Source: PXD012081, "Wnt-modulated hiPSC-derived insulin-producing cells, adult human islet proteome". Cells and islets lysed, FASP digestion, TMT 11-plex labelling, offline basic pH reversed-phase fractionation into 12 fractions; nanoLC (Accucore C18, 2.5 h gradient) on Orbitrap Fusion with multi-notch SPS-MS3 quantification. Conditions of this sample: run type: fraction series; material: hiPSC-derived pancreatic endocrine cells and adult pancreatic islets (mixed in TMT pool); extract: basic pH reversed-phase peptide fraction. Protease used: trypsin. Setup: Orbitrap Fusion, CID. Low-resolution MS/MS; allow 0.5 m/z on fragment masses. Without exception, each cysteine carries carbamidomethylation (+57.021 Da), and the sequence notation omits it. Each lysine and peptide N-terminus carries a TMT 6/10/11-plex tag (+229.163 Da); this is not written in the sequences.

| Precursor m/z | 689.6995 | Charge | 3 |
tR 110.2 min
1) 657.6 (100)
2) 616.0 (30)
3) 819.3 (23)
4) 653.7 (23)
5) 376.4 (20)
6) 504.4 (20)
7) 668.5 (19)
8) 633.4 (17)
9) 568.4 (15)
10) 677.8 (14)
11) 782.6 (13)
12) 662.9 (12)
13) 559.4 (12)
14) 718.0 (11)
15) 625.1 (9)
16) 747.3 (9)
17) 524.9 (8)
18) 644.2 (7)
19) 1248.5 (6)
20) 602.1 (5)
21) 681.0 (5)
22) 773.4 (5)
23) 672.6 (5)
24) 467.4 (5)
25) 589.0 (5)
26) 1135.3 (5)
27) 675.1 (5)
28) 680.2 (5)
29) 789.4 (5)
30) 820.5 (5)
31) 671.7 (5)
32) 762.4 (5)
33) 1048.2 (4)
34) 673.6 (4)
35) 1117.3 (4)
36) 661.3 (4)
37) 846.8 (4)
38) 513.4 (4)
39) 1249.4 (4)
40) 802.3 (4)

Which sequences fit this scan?
IVASM[+15.9949]WDSLGEEQK
Certainty: 99%

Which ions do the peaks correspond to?
mz,ion
376.4,y_1
504.4,y_2
633.4,y_3
762.4,y_4
819.3,y_5
513.4,b_3
747.3,b_5
524.9,b_7^2
1248.5,b_9
625.1,b_9^2
653.7,b_10^2
718.0,b_11^2
782.6,b_12^2
802.3,y_5-NH3
616.0,b_9-H2O^2
773.4,b_12-H2O^2
559.4,b_8-H2O^2 or y_8-NH3^2
820.5,y_5 iso1
1249.4,b_9 iso1

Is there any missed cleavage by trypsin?
No missed sites.

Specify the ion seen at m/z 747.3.
Identity of m/z 747.3: b_5 - the first 5 residues (IVASM), charge 1+.

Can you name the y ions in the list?
y1, y2, y3, y4 and y5.